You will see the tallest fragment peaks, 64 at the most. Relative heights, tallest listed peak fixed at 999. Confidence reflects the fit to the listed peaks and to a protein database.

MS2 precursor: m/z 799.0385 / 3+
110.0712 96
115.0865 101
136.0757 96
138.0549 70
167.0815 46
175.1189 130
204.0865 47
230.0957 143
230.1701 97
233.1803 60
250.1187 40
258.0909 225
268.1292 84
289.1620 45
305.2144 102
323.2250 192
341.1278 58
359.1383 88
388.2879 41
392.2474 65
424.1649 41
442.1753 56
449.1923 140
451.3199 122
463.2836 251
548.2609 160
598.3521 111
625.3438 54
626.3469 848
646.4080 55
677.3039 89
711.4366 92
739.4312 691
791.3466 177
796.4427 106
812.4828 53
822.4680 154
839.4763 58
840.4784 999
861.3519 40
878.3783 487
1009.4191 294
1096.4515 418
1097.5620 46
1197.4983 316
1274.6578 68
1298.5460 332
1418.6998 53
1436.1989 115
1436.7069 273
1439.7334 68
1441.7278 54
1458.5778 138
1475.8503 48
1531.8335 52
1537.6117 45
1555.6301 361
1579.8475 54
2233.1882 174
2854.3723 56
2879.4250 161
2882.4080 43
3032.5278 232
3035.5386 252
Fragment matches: 175.1189: y1+ +R; 289.1620: y2+ +N; 449.1923: y3+ +C(cam); 548.2609: y4+ +V; 677.3039: y5+ +E; 791.3466: y6+ +N; 878.3783: y7+ +S; 1009.4191: y8+ +M; 1096.4515: y9+ +S; 1197.4983: y10+ +T; 1298.5460: y11+ +T; 1458.5778: y12+ +C(cam); 1555.6301: y13+ +P; 392.2474: b1+ +(tmtpro)-S; 463.2836: b2+ +A; 626.3469: b3+ +Y; 739.4312: b4+ +I; 840.4784: b5+ +T; 1097.5620: b7+ +PC(cam); 861.3519: y7-NH3+; 1537.6117: y13-H2O+; 822.4680: b5-H2O+; 598.3521: a3+; 711.4366: a4+; 812.4828: a5+; 230.0957: int PC(cam)-CO; 258.0909: int PC(cam); 341.1278: int TPC(cam)-H2O; 359.1383: int TPC(cam); 136.0757: imm Y; 305.2144: whole tag
Rank 1: (tmtpro)-SAYITPC(cam)TTSMSNEVC(cam)NR, probability 0.99
PTMs: a TMTpro tag on the N-terminus, carbamidomethylation on C7 and carbamidomethylation on C16 | Chemical formula: C91[13C]7H160N26[15N]2O35S3 | Calculated mass: 2394.0939 Da | Precursor mass error: -0.1 ppm | Intensity explained: 70% | Backbone bonds with an ion: 17 of 17 | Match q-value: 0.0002 | Protein match: GDNF family receptor alpha-1 (Gfra1, Q62997) | Protein positions: 172-189 | Species: Rattus norvegicus | Neutral mass: 2394.094 Da

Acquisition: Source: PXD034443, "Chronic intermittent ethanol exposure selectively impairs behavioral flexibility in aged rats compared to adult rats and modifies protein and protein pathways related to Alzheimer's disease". The specimen is from Rattus norvegicus. Recorded for this sample: material: hippocampus; time: aged (70 weeks old at start); tmt mix: ethanol gavage and water gavage rats; fraction: 24. The enzyme used for digestion was trypsin. The spectra were recorded on Q Exactive HF.